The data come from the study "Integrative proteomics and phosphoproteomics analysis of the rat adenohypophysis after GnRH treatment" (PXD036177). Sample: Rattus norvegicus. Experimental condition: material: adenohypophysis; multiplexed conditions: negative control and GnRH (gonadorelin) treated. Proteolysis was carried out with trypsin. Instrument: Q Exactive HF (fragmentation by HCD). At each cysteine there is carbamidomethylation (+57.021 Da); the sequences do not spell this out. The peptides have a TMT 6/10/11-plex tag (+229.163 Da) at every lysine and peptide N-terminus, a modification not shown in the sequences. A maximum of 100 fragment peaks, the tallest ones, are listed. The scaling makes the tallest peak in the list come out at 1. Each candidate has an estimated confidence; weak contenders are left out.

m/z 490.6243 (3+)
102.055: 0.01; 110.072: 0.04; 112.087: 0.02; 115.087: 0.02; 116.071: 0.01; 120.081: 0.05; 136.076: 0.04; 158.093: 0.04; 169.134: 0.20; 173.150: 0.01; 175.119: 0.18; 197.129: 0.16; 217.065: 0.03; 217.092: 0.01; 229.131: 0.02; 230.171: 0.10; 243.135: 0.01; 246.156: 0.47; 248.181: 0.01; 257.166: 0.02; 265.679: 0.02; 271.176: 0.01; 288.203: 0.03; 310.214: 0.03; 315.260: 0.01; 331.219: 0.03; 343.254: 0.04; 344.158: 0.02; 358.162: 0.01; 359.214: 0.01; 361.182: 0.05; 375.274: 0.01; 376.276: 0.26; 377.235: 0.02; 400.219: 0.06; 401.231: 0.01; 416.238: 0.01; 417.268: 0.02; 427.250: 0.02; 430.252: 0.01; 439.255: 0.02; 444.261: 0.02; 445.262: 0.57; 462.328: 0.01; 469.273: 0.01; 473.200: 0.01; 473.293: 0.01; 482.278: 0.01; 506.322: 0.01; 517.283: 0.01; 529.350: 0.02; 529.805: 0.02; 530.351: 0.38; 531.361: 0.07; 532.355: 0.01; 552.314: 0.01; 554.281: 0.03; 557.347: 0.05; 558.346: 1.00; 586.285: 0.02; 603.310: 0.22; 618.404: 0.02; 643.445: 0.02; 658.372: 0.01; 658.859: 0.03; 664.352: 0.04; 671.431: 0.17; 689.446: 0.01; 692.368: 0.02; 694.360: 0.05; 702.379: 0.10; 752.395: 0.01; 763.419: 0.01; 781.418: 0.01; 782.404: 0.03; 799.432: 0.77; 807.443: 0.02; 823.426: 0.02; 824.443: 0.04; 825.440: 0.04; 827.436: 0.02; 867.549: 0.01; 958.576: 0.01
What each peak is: {"102.055": "immonium E", "112.087": "immonium R-NH3", "158.093": "y1-NH3", "169.134": "internal-PV-CO", "175.119": "y1", "197.129": "internal-PV", "229.131": "y2-NH3", "230.171": "cleaved tag", "243.135": "internal-IE", "246.156": "y2", "310.214": "internal-IPV", "331.219": "b1", "344.158": "y3-NH3", "358.162": "internal-IED", "361.182": "y3", "400.219": "y7^2", "417.268": "a2", "427.250": "b2-H2O", "439.255": "internal-PVIE", "445.262": "b2", "473.200": "y4-NH3", "530.351": "a3", "554.281": "internal-PVIED", "558.346": "b3", "586.285": "y5-NH3", "603.310": "y5", "671.431": "b4", "702.379": "y6", "781.418": "y7-H2O", "782.404": "y7-NH3", "799.432": "y7", "867.549": "b6"}
Putative peptide: TNIIPVIEDAR
Estimated confidence: tentative
Next best: TNIIPVLEDAR (tentative)
These differ only by I and L, which have the same mass.
Precursor neutral mass: 1468.851 Da